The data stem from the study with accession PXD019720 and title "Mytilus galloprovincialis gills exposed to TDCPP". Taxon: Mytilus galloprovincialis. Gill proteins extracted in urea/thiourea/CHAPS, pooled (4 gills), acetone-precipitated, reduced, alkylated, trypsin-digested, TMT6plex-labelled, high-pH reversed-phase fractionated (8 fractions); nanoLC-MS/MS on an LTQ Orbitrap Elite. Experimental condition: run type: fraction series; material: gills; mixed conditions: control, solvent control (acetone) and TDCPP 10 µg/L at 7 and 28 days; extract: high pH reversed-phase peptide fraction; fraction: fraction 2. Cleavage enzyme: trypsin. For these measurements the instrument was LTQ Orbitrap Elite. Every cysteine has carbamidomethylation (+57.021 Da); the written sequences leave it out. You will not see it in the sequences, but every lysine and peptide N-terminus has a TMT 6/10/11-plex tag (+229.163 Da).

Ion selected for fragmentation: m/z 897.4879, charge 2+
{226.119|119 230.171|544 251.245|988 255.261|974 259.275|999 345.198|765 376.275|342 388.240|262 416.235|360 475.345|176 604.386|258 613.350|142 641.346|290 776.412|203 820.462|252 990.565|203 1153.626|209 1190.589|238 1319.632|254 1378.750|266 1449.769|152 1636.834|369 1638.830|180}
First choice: DAPQYGLTDEVK, high, 99%
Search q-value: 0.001
Identified fragments: 226.119 [PQ internal]; 230.171 [whole tag]; 345.198 [b1]; 376.275 [y1]; 388.240 [a2]; 416.235 [b2]; 475.345 [y2]; 604.386 [y3]; 613.350 [a4]; 641.346 [b4]; 820.462 [y5]; 990.565 [y7]; 1153.626 [y8]; 1190.589 [b9]; 1319.632 [b10]; 1378.750 [y10]; 1449.769 [y11]